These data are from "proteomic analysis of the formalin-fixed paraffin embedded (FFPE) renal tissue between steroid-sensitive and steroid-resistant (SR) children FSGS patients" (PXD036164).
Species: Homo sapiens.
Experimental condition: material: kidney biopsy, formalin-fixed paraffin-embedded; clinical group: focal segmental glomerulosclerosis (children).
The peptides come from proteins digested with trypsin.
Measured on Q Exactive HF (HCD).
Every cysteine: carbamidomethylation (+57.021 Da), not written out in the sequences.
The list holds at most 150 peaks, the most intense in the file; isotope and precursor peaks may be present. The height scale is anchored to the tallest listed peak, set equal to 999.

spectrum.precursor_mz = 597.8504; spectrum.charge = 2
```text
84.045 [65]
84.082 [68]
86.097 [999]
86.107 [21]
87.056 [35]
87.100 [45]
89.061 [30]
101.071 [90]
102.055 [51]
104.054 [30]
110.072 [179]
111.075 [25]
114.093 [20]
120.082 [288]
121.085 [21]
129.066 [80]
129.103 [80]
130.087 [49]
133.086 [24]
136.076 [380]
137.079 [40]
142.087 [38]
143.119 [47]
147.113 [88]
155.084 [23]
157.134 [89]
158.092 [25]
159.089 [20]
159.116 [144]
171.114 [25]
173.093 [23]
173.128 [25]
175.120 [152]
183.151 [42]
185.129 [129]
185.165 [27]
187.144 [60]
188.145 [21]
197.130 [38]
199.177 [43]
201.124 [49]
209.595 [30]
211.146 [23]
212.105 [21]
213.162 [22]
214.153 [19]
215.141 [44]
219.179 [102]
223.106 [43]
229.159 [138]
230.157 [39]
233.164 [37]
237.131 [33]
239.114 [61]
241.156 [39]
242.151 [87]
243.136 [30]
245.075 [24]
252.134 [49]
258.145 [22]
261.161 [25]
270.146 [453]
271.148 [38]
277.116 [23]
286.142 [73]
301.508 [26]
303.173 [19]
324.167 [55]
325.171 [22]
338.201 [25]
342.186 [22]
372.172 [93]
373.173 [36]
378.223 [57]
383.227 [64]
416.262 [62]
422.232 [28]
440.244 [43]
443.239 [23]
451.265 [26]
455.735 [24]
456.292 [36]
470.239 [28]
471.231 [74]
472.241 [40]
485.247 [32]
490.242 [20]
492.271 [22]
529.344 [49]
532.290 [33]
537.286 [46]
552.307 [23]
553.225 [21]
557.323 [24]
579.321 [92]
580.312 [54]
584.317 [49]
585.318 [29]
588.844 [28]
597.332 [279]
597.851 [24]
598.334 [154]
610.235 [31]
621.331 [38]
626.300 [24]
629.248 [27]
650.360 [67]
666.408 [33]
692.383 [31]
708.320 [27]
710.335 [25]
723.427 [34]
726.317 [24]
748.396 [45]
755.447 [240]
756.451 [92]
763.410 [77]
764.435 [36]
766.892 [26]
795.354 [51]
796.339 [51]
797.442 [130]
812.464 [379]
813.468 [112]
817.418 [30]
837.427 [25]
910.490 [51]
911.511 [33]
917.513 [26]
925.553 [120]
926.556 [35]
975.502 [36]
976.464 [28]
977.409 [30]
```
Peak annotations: 175.120 y1+ +R, 303.173 y2+ +Q, 416.262 y3+ +L, 529.344 y4+ +I, 755.447 y6+ +PE, 378.223 y6++, 812.464 y7+ +G, 925.553 y8+ +L, 142.087 b1+ +(+27.99)-L, 270.146 b2+ +Q, 383.227 b3+ +L, 440.244 b4+ +G, 158.092 y1-NH3+, 252.134 b2-H2O+, 422.232 b4-H2O+, 114.093 a1+, 242.151 a2+, 588.844 precursor-H2O++, 597.851 precursor++, 84.045 E-H2O immonium, 86.097 L/I immonium, 101.071 Q immonium, 102.055 E immonium, 87.100 L/I immonium isotope, 271.148 b2+ isotope, 756.451 y6+ isotope, 813.468 y7+ isotope, 926.556 y8+ isotope
Top hit: (+27.99)-LQLGPEILQR
Conf.: highly likely, 85%
Modified residues: formylation on the N-terminus
Elemental formula: C53H91N15O16
Monoisotopic mass: 1193.6768 Da
Precursor error: +7.9 ppm
Explained intensity: 38%
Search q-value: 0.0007
Source protein: Alpha-methylacyl-CoA racemase (AMACR, Q9UHK6)
Position in protein: 88-97
Taxon: Homo sapiens
Stretches of unproven order: P5-E6